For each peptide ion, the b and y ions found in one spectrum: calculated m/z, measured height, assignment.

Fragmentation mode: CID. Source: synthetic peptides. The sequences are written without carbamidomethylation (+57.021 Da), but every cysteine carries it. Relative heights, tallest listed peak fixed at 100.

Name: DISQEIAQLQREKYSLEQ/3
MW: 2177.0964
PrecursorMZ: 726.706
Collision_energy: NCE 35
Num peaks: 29
229.118 1 b2
276.119 2 y2
389.203 1 y3
476.235 1 y4
526.772 3 y8++
573.251 3 b5
590.801 2 y9++
639.298 5 y5
641.841 2 b11++
647.344 3 y10++
686.336 5 b6
706.362 4 b12++
711.373 6 y11++
746.891 8 y12++
757.373 3 b7
767.393 2 y6
770.410 6 b13++
803.433 8 y13++
851.942 7 b14++
867.955 7 y14++
885.431 2 b8
895.458 10 b15++
896.436 5 y7
931.984 3 y15++
952.000 37 b16++
975.500 38 y16++
998.515 3 b9
1016.521 100 b17++
1126.574 2 b10

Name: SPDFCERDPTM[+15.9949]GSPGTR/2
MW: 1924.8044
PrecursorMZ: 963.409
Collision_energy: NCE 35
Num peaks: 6
430.241 5 y4
595.783 5 y11++
813.854 100 y14++
871.367 79 y15++
919.430 95 y9
1007.389 100 b8

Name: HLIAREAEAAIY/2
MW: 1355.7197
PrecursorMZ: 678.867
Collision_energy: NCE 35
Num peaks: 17
251.150 3 b2
295.165 3 y2
460.751 1 b8++
461.735 1 y8++
496.270 9 b9++
497.254 4 y9++
531.788 100 b10++
566.282 2 y5
588.330 86 b11++
591.373 1 b5
791.452 2 b7
920.495 3 b8
991.532 3 b9
993.500 3 y9
1062.569 14 b10
1106.584 7 y10
1175.653 1 b11

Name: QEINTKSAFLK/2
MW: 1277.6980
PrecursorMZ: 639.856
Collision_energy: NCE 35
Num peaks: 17
258.108 14 b2
260.197 14 y2
371.193 14 b3
407.265 7 y3
454.764 14 y8++
478.302 7 y4
485.235 7 b4
511.306 100 y9++
565.334 43 y5
566.803 21 b10++
575.827 21 y10++
693.429 21 y6
794.477 29 y7
908.520 50 y8
1019.516 14 b9
1021.604 57 y9
1132.600 21 b10

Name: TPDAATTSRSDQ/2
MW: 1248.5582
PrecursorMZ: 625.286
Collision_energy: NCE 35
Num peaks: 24
199.108 5 b2
262.103 3 y2
314.135 13 b3
349.135 4 y3
385.172 18 b4
433.204 2 y8++
456.209 26 b5
494.738 3 b10++
505.237 14 y4
526.236 3 y10++
552.252 66 b11++
557.257 12 b6
574.763 49 y11++
592.269 37 y5
658.304 1 b7
693.316 46 y6
745.336 2 b8
794.364 100 y7
865.401 60 y8
901.437 12 b9
936.438 21 y9
988.469 10 b10
1051.465 15 y10
1103.496 20 b11

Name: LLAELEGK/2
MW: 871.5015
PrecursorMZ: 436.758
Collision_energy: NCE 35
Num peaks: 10
204.134 2 y2
227.175 29 b2
298.213 3 b3
333.177 1 y3
427.255 4 b4
446.261 3 y4
575.304 6 y5
646.341 100 y6
669.382 3 b6
759.425 5 y7

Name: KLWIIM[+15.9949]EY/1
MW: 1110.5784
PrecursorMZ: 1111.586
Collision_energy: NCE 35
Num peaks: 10
428.266 6 b3
458.159 13 y3
541.350 42 b4
571.243 9 y4
654.434 89 b5
684.327 7 y5
801.469 32 b6
870.407 28 y6
930.512 100 b7
983.491 8 y7

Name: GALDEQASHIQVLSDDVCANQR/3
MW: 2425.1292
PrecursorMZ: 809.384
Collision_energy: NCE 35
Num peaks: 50
242.150 1 b3
244.632 3 y4++
303.178 7 y2
357.177 2 b4
374.182 2 y6++
417.220 28 y3
431.695 5 y7++
455.207 3 b9++
488.258 39 y4
489.209 10 y8++
511.749 8 b10++
532.725 11 y9++
575.778 29 b11++
589.267 21 y10++
614.278 3 b6
625.312 93 b12++
638.801 15 y11++
648.288 95 y5
681.854 37 b13++
685.315 5 b7
702.830 8 y12++
725.370 41 b14++
747.357 30 y6
759.372 5 y13++
772.347 5 b8
782.884 43 b15++
827.902 3 y14++
840.397 31 b16++
862.384 21 y7
871.418 7 y15++
889.931 100 b17++
906.937 7 y16++
909.406 9 b9
969.947 44 b18++
970.966 16 y17++
977.411 34 y8
1005.465 73 b19++
1022.490 5 b10
1035.487 8 y18++
1062.487 33 b20++
1064.443 57 y9
1093.001 6 y19++
1126.516 30 b21++
1149.543 2 y20++
1150.549 12 b11
1177.527 16 y10
1249.617 27 b12
1276.595 8 y11
1362.701 9 b13
1449.733 2 b14

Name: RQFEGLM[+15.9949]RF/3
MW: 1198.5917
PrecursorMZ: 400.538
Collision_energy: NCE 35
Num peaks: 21
143.087 1 b2++
166.086 5 y1
235.115 8 y3++
281.143 22 b4++
285.167 12 b2
291.657 13 y4++
309.653 8 b5++
320.168 40 y5++
322.187 9 y2
366.195 34 b6++
384.689 7 y6++
432.235 19 b3
439.713 6 b7++
458.223 3 y7++
469.223 100 y3
517.764 11 b8++
561.278 21 b4
582.307 7 y4
618.299 26 b5
639.328 35 y5
731.383 2 b6

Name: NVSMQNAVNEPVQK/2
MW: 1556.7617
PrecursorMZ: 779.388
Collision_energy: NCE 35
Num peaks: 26
275.171 5 y2
301.151 3 b3
374.240 2 y3
432.191 2 b4
471.293 100 y4
560.250 7 b5
563.796 3 y10++
600.335 20 y5
629.316 5 y11++
672.832 46 y12++
674.293 10 b6
714.378 75 y6
722.367 4 y13++
745.330 17 b7
813.446 36 y7
844.398 25 b8
884.484 25 y8
958.441 12 b9
998.527 34 y9
1087.484 66 b10
1126.585 27 y10
1184.536 1 b11
1257.626 10 y11
1283.605 9 b12
1344.658 30 y12
1411.663 18 b13